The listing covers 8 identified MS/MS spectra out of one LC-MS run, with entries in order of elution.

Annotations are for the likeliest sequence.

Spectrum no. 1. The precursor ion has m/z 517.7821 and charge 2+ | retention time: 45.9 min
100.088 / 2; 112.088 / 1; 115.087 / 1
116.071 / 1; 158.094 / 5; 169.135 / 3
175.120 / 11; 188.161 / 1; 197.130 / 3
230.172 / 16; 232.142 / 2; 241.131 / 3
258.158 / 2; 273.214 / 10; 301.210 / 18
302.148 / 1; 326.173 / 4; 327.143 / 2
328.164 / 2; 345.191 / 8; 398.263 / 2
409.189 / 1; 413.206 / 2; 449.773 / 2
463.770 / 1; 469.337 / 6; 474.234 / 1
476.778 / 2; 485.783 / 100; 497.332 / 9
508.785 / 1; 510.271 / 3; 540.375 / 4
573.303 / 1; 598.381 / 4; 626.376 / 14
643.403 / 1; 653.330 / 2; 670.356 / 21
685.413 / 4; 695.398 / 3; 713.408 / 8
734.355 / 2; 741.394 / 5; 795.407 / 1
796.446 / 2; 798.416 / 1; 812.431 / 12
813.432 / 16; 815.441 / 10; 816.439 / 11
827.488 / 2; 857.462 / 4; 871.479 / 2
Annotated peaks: y1 at 175.120, y3 at 409.189, y6 at 734.355, b1 at 301.210, b2 at 398.263, b3 at 497.332, b4 at 626.376, b5 at 713.408, y1-NH3 at 158.094, y2-CH4SO at 258.158, y3-CH4SO at 345.191, y4-CH4SO at 474.234, y5-CH4SO at 573.303, y6-CH4SO at 670.356, b5-H2O at 695.398, b6-CH4SO at 796.446, a1 at 273.214, a3 at 469.337, a4 at 598.381, a5 at 685.413, parent-CH4SO^2+ at 485.783, int(PVE) at 326.173, int(PVES) at 413.206, Imm-R-NH3 at 112.088, whole tag at 230.172
Candidate sequences:
- [+229.1629]-APVESM[+15.9949]R - 99%
Precursor mass error: +6.5 ppm
Protein match: Shikimate dehydrogenase (NADP(+)) (aroE, Q24UV9)
Order not fixed by the main ion series: none

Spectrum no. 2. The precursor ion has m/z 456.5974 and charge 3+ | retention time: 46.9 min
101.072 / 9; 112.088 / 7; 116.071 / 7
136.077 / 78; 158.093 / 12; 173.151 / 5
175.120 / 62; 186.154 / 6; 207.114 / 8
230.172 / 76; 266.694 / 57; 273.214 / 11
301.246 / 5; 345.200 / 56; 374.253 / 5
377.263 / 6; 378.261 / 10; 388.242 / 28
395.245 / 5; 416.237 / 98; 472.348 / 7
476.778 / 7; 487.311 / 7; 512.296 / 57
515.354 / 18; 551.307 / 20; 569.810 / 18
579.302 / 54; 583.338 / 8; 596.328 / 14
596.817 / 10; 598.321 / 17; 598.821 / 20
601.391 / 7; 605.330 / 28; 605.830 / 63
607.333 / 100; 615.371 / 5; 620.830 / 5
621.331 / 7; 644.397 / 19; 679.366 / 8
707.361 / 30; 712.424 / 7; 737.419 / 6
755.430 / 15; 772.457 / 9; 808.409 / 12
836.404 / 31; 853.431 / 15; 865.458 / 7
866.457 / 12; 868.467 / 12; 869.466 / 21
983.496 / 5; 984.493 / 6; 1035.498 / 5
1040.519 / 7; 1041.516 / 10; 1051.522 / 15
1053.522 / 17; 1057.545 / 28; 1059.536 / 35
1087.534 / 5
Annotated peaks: y1 at 175.120, y2^2+ at 266.694, y4^2+ at 395.245, y5^2+ at 476.778, y6^2+ at 512.296, b1 at 345.200, b2 at 416.237, b3 at 579.302, b4 at 707.361, b5 at 836.404, y1-NH3 at 158.093, y2-NH3 at 515.354, y3-NH3 at 644.397, y4-NH3 at 772.457, a2 at 388.242, a3 at 551.307, a4 at 679.366, a5 at 808.409, int(EK[+229.1629]) at 487.311, int(QEK[+229.1629]) at 615.371, Imm-Q at 101.072, Imm-R-NH3 at 112.088, Imm-Y at 136.077, whole tag at 230.172
Candidate sequences:
- [+229.1629]-DAYQEK[+229.1629]R - 99%
Precursor mass error: +6.8 ppm
Protein match: 1,4-dihydroxy-2-naphthoyl-CoA synthase (menB, B8FTZ0)
Order not fixed by the main ion series: none

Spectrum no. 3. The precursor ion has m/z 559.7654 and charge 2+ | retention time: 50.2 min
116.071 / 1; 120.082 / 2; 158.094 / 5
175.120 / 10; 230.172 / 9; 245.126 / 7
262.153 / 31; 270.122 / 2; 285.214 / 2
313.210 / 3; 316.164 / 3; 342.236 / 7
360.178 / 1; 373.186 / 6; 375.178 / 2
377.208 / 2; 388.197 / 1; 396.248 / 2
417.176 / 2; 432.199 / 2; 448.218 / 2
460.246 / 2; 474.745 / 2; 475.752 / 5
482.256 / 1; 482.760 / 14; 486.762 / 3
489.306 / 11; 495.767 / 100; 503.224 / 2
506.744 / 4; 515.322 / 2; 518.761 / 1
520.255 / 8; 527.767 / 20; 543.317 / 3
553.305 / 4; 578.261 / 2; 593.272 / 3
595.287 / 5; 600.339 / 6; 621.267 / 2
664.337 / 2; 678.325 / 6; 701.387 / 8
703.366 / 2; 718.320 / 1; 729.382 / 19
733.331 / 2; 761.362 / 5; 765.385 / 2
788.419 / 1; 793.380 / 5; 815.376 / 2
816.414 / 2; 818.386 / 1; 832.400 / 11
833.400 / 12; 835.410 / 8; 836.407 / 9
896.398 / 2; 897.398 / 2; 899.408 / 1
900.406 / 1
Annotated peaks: y1 at 175.120, y2 at 262.153, y4 at 448.218, y5 at 595.287, b1 at 377.208, y1-NH3 at 158.094, y2-NH3 at 245.126, y3-H2O at 373.186, y5-NH3 at 578.261, y6-CH4SO at 678.325, b2-CH4SO at 460.246, b4-CH4SO at 664.337, b5-CH4SO at 793.380, parent-CH4SO^2+ at 527.767, Imm-F at 120.082, whole tag at 230.172
Candidate sequences:
- [+229.1629]-M[+15.9949]M[+15.9949]FGESR - 99%
Precursor mass error: +5.7 ppm
Protein match: Phenylalanine--tRNA ligase alpha subunit (pheS, B8G0L8)
Order not fixed by the main ion series: G4-E5

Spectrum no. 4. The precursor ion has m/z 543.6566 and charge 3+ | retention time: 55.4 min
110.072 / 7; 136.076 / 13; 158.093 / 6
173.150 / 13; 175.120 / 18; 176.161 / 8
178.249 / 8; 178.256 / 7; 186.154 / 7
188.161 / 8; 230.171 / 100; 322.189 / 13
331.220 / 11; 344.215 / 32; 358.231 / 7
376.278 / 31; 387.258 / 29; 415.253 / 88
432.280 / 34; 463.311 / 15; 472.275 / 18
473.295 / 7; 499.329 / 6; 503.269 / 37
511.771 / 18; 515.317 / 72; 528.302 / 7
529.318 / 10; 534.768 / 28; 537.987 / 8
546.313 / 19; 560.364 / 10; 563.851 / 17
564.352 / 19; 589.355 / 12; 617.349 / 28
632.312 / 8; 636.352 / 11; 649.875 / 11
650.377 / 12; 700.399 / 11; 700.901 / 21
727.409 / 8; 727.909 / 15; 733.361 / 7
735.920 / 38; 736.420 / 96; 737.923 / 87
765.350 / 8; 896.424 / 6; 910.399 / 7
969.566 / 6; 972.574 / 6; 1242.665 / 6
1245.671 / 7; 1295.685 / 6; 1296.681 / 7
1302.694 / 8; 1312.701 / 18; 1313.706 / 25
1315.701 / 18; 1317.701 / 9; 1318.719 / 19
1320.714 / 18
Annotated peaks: y1 at 376.278, y4^2+ at 499.329, y5^2+ at 563.851, y7^2+ at 649.875, b1 at 331.220, b3 at 503.269, b4 at 632.312, b5 at 733.361, b6 at 896.424, Imm-Y at 136.076, whole tag at 230.171, y5^2+ isotope at 564.352, y7^2+ isotope at 650.377
Candidate sequences:
- [+229.1629]-TGDETYK[+229.1629]K[+229.1629] - 90%
Precursor mass error: +5.5 ppm
Protein match: Cytochrome bd ubiquinol oxidase subunit I (Dhaf_1310, B8G248)
Order not fixed by the main ion series: G2-D3

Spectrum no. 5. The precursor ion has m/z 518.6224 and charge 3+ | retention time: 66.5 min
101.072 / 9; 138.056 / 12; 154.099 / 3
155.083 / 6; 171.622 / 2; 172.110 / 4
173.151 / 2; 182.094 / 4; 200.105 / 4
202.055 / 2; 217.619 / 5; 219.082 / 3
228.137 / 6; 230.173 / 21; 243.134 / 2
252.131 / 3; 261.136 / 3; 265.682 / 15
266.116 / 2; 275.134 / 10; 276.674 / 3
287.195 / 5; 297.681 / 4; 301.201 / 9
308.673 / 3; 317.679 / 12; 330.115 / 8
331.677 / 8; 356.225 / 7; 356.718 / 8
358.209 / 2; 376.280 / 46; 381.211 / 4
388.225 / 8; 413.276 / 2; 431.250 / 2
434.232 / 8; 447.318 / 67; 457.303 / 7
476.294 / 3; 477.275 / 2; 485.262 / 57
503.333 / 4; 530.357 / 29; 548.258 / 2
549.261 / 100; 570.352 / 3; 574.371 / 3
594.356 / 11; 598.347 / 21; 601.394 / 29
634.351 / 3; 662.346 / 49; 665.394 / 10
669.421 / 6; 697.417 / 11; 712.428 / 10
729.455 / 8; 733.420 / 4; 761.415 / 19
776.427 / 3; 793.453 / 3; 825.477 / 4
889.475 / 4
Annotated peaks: y1 at 376.280, y2 at 447.318, y3 at 594.356, y3^2+ at 297.681, y4 at 665.394, y5 at 793.453, b1 at 287.195, b2 at 434.232, b3 at 549.261, b4 at 662.346, b5 at 761.415, b6 at 889.475, y3-CH4SO at 530.357, y3-CH4SO^2+ at 265.682, y4-CH4SO at 601.394, y5-CH4SO at 729.455, y5-NH3 at 776.427, b3-CH4SO at 485.262, b4-CH4SO at 598.347, b5-CH4SO at 697.417, b6-CH4SO at 825.477, a4 at 634.351, a5 at 733.420, int(QA-CO) at 172.110, int(QA) at 200.105, int(AM[+15.9949]) at 219.082, int(VQ) at 228.137, Imm-Q at 101.072, whole tag at 230.173
Candidate sequences:
- [+229.1629]-GM[+15.9949]DLVQAM[+15.9949]AK[+229.1629] - 99%
Precursor mass error: +6.1 ppm
Protein match: Carbon monoxide dehydrogenase (Dhaf_2798, B8FXA3)
Order not fixed by the main ion series: none

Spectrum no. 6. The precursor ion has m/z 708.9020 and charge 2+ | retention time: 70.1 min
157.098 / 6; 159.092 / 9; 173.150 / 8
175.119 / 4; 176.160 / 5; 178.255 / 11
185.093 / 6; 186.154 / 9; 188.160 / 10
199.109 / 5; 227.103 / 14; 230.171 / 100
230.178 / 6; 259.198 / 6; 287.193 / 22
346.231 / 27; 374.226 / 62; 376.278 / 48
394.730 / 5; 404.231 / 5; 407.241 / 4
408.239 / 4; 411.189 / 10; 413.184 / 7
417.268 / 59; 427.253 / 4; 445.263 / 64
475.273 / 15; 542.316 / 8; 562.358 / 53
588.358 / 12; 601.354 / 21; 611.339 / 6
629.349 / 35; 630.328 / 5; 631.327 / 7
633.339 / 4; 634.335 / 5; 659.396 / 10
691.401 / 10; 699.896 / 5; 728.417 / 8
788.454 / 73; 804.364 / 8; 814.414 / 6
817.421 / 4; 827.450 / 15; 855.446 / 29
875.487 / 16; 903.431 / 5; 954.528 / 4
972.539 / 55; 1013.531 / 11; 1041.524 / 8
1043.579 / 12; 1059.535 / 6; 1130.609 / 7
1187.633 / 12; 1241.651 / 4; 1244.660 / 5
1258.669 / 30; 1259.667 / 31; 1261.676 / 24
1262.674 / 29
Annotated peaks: y1 at 376.278, y2 at 562.358, y3 at 691.401, y4 at 788.454, y4^2+ at 394.730, y5 at 875.487, y6 at 972.539, y7 at 1043.579, y8 at 1130.609, b1 at 287.193, b2 at 374.226, b3 at 445.263, b4 at 542.316, b5 at 629.349, b7 at 855.446, b8 at 1041.524, y6-H2O at 954.528, b3-H2O at 427.253, b5-H2O at 611.339, a1 at 259.198, a2 at 346.231, a3 at 417.268, a5 at 601.354, a7 at 827.450, a8 at 1013.531, parent-H2O^2+ at 699.896, int(PS-CO) at 157.098, int(PS) at 185.093, int(PE-CO) at 199.109, int(PE) at 227.103, int(PSPE) at 411.189, int(PEW) at 413.184, Imm-W at 159.092, whole tag at 230.171
Candidate sequences:
- [+229.1629]-GSAPSPEWK[+229.1629] - 99%
Precursor mass error: +5.6 ppm
Protein match: Penicillin-binding protein 2 (Dhaf_4348, B8FVF1)
Order not fixed by the main ion series: none

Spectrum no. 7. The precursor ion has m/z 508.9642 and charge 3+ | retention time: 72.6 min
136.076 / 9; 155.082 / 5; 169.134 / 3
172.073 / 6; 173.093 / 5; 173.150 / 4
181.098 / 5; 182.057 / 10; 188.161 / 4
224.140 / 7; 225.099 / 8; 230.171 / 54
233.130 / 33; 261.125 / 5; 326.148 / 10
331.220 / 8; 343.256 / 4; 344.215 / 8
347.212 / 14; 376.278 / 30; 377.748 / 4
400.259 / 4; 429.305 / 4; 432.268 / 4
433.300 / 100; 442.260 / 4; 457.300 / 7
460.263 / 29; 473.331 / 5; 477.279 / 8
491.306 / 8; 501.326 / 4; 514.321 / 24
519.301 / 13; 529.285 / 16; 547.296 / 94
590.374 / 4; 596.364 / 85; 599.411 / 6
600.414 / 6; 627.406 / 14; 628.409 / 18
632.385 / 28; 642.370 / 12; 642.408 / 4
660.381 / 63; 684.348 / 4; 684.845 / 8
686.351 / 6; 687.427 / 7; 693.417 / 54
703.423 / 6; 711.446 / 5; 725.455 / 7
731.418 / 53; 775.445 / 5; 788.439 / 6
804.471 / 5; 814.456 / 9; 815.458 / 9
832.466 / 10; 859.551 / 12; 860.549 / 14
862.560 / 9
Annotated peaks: y1 at 376.278, y2 at 433.300, y3 at 596.364, y4 at 693.417, y4^2+ at 347.212, b1 at 331.220, b2 at 460.263, b3 at 547.296, b4 at 660.381, b5 at 731.418, b6 at 832.466, b3-H2O at 529.285, b4-H2O at 642.370, b6-H2O at 814.456, a2 at 432.268, a3 at 519.301, a4 at 632.385, a5 at 703.423, a6 at 804.471, int(AT-H2O) at 155.082, int(AT) at 173.093, int(PY-CO) at 233.130, int(PY) at 261.125, Imm-Y at 136.076, whole tag at 230.171, b6-H2O isotope at 815.458
Candidate sequences:
- [+229.1629]-TESIATPYGK[+229.1629] - 99%
Precursor mass error: +7.0 ppm
Protein match: Probable 6-oxopurine nucleoside phosphorylase (Dhaf_3766, B8FRM2)
Order not fixed by the main ion series: none

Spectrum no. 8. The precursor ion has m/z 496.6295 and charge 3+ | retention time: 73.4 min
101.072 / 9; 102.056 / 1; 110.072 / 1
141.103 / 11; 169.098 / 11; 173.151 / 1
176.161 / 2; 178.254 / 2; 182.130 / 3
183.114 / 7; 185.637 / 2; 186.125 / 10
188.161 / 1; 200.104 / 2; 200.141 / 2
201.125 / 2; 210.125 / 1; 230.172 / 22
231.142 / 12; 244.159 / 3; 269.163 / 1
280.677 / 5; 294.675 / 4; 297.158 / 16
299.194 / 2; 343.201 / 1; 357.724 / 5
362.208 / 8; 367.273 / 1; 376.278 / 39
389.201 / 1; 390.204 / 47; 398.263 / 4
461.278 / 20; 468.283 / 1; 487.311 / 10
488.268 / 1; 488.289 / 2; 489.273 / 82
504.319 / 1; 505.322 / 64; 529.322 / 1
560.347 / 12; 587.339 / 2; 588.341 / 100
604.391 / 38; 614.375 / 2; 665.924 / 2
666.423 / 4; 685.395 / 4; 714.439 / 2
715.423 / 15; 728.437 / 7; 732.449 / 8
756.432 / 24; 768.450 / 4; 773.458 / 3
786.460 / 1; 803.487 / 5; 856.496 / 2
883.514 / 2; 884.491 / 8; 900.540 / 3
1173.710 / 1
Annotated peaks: y1 at 376.278, y2 at 505.322, y3 at 604.391, y4 at 732.449, y5 at 803.487, y6 at 900.540, b1 at 390.204, b2 at 489.273, b3 at 588.341, b4 at 685.395, b5 at 756.432, b6 at 884.491, y2-H2O at 487.311, y2-H2O^2+ at 244.159, y4-H2O at 714.439, y4-NH3 at 715.423, y4-H2O^2+ at 357.724, y5-NH3 at 786.460, y6-NH3 at 883.514, a1 at 362.208, a2 at 461.278, a3 at 560.347, a5 at 728.437, a6 at 856.496, int(PA-CO) at 141.103, int(PA) at 169.098, int(AQ) at 200.104, int(PAQ) at 297.158, Imm-Q at 101.072, Imm-E at 102.056, whole tag at 230.172
Candidate sequences:
- [+229.1629]-C[+57.0215]VVPAQVEK[+229.1629] - 99%
Precursor mass error: +5.6 ppm
Protein match: Beta sliding clamp (Dhaf_0002, B8FXW7)
Order not fixed by the main ion series: none

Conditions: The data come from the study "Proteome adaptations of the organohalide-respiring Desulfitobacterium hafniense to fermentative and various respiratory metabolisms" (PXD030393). Sample organism: Desulfitobacterium hafniense DCB-2. Recorded for this sample: strain: DCB-2; material: cells; extract: OFF-Gel peptide fraction; fraction: 07. The enzyme used for digestion was trypsin. Acquisition details: instrument Orbitrap Fusion Lumos, fragmentation HCD.